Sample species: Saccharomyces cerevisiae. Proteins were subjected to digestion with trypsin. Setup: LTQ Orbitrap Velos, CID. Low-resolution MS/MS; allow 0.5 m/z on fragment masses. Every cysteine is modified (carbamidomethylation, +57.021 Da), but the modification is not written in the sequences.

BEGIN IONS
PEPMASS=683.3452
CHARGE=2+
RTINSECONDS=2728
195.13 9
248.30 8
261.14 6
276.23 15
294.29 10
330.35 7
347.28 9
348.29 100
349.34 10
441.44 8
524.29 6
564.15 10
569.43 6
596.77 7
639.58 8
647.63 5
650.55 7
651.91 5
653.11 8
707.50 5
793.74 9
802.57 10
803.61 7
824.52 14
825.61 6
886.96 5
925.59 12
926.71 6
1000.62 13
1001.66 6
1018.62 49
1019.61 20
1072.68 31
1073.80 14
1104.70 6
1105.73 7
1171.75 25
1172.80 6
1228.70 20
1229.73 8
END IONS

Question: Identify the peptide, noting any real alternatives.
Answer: HGVFTFLTDYR[+10.0083]
Match confidence: 0.99

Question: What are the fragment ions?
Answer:
y2	348.29
y6	824.52
y7	925.59
y8	1072.68
y9	1171.75
y10	1228.70
b2	195.13
b3	294.29
b4	441.44
b7	802.57
b9	1018.62
b3-H2O	276.23
b5-H2O	524.29
b9-H2O	1000.62
b7 isotope	803.61
y6 isotope	825.61
y7 isotope	926.71
b9-H2O isotope	1001.66
b9 isotope	1019.61
y8 isotope	1073.80
y9 isotope	1172.80
y10 isotope	1229.73

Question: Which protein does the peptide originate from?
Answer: Dolichyl-diphosphooligosaccharide--protein glycosyltransferase subunit WBP1 (WBP1, P33767), residues 350 to 360.

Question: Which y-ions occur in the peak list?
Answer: y2, y6, y7, y8, y9 and y10.

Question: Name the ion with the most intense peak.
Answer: It is y2 at m/z 348.29: the last 2 residues (YR), charge 1+.